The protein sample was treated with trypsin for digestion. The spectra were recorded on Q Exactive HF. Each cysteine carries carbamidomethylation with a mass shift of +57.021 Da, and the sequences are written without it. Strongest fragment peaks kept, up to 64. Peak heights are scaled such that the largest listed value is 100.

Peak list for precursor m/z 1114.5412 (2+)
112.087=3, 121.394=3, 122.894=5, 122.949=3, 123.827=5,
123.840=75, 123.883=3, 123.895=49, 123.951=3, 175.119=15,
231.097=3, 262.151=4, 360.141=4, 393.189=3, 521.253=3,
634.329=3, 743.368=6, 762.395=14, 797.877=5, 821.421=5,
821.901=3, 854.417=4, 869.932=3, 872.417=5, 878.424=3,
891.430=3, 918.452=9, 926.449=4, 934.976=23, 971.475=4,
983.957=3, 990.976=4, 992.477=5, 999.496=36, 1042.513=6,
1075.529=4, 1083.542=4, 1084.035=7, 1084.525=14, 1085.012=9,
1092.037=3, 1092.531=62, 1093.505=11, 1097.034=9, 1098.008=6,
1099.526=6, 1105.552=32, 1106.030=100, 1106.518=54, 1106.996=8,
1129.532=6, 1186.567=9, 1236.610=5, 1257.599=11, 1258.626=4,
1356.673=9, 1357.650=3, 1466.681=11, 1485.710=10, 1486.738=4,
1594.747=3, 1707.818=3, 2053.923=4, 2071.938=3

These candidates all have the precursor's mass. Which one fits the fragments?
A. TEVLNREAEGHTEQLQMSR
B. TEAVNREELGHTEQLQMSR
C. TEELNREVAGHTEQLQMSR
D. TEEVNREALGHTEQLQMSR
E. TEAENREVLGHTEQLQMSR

Choice C (TEELNREVAGHTEQLQMSR). b and y ions that find a matching peak: 23 for A, 23 for B, 33 for C, 25 for D and 23 for E.

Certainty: 99%
Ion assignments:
imm. R-NH3: 112.09
y1: 175.12
b2: 231.10
y2: 262.15
b3: 360.14
y3: 393.19
y4: 521.25
y5: 634.33
b6: 743.37
y6: 762.40
b14²⁺: 797.88
y14²⁺: 821.42
b15²⁺: 854.42
y15-NH3²⁺: 869.93
b7: 872.42
y15²⁺: 878.42
y7: 891.43
b16²⁺: 918.45
y16-NH3²⁺: 926.45
y16²⁺: 934.98
b8: 971.48
b17²⁺: 983.96
y17-NH3²⁺: 990.98
y8: 992.48
y17²⁺: 999.50
b9: 1042.51
b10: 1099.53
p-H2O²⁺: 1105.55
p-NH3²⁺: 1106.03
y9: 1129.53
y10: 1186.57
b11: 1236.61
y11: 1257.60
y12: 1356.67
b13: 1466.68
y13: 1485.71
b14: 1594.75
b15: 1707.82
b18: 2053.92